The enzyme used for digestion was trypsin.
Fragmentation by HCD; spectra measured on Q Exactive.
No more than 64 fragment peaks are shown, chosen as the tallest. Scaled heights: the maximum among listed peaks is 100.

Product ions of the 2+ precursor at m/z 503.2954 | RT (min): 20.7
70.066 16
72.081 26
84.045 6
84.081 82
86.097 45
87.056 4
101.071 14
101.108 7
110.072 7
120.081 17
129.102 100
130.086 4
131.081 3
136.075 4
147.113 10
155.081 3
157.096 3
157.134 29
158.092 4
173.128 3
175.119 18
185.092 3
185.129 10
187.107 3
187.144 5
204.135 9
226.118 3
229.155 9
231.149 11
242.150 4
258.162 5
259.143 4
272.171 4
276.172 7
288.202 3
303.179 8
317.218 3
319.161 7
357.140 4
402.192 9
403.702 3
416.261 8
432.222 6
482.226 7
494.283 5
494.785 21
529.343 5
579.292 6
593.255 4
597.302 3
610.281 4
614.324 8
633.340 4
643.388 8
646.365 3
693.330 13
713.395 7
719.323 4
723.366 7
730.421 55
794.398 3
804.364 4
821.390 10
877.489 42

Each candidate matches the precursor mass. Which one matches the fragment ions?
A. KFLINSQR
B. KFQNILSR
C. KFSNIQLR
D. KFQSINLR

Option C. Counting the matched b and y ions gives 5 for A, 4 for B, 8 for C and 5 for D.

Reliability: confident
Identified fragments: imm(Q-NH3) (84.05); imm(K-NH3) (84.08); imm(L/I) (86.10); imm(N) (87.06); imm(Q) (101.07); a1 (101.11); imm(F) (120.08); y1-NH3 (158.09); y1 (175.12); b2-H2O (258.16); b2-NH3 (259.14); b2 (276.17); y2 (288.20); y3 (416.26); precursor-NH3^2 (494.79); y4 (529.34); y5 (643.39); y6-NH3 (713.40); y6 (730.42); y7 (877.49)
Likely interfering peptide: ALQNFEGAR [z=2] - b2 (185.13); y3 (303.18); y4 (432.22); y5 (579.29); y6 (693.33); y7 (821.39)